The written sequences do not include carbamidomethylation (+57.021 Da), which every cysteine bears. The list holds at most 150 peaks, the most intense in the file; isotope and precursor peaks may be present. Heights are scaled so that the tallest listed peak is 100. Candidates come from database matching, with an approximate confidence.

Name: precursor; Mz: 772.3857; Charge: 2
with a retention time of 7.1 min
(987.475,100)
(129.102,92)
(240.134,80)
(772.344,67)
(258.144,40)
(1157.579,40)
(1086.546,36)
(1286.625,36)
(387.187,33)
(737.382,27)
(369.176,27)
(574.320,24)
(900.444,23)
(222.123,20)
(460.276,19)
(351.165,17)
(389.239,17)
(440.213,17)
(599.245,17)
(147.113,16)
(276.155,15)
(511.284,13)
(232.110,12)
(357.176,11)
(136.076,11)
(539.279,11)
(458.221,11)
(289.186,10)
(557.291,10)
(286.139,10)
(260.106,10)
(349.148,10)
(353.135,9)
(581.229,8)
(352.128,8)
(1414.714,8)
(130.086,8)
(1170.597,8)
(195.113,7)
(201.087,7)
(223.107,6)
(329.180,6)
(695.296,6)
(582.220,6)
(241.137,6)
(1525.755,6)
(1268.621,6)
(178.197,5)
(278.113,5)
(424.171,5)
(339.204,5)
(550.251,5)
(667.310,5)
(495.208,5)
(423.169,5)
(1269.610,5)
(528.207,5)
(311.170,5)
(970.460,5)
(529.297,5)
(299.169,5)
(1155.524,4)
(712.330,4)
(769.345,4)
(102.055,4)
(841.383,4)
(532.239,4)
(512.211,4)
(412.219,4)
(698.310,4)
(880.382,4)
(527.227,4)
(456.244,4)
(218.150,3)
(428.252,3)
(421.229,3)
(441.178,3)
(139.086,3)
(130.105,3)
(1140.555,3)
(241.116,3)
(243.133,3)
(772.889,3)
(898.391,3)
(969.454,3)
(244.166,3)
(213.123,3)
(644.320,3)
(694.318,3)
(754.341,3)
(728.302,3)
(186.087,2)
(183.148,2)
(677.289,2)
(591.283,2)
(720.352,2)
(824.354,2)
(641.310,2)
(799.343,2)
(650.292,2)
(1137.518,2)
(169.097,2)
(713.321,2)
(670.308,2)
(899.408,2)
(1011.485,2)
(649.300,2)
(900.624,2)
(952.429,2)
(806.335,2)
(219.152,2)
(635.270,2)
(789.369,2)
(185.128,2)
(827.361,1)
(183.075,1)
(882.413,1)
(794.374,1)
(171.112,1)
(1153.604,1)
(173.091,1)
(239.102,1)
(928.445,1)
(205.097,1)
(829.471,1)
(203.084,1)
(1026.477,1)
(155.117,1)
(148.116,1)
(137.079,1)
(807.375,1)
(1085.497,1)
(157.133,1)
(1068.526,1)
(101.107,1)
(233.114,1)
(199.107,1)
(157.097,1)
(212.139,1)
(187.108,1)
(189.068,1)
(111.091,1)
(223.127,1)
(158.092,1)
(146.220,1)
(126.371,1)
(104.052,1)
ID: EKEAVSYYNALEK (secure, 99%)
Elemental formula: C69H106N16O24
Calculated monoisotopic mass: 1542.7566 Da
Mass error: +0.2 ppm
Matched intensity: 66%
Backbone bonds with an ion: 12 of 12
Observed mass: 1542.757 Da
Order not fixed by the main ion series: none
Peak identities: 987.475: y8; 129.102: y1-H2O; 240.134: b2-H2O; 258.144: b2; 1157.579: y10; 1086.546: y9; 1286.625: y11; 387.187: b3; 737.382: y6; 369.176: b3-H2O; 574.320: y5; 900.444: y7; 460.276: y4; 389.239: y3; 440.213: b4-H2O; 147.113: y1; 276.155: y2; 136.076: imm Y; 539.279: b5-H2O; 458.221: b4; 557.291: b5; 349.148: YNA internal; 1414.714: y12; 130.086: y1-NH3; 201.087: EA internal; 329.180: KEA internal; 241.137: b2-H2O isotope; 1268.621: b11; 278.113: YN internal; 528.207: SYYN internal; 311.170: KEA-H2O internal; 529.297: a5; 299.169: NAL internal; 1155.524: b10; 102.055: a1; 512.211: YYNA internal; 428.252: KEAV internal; 441.178: YYN internal; 130.105: y1-H2O isotope; 1140.555: y10-NH3; 241.116: b2-NH3; 243.133: LE internal; 644.320: b6; 186.087: NA internal; 720.352: y6-NH3; 1137.518: b10-H2O; 169.097: VS-H2O internal; 789.369: b7-H2O; 185.128: AL internal; 183.075: EA-H2O internal; 171.112: AV internal; 173.091: EA-CO internal; 148.116: y1 isotope; 137.079: imm Y isotope; 157.133: AL-CO internal; 1068.526: y9-H2O; 101.107: imm K; 187.108: VS internal; 158.092: NA-CO internal

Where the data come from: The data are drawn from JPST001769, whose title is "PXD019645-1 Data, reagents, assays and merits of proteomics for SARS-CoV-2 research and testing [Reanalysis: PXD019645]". Proteins were proteolysed with trypsin. Measured on Orbitrap Fusion Lumos.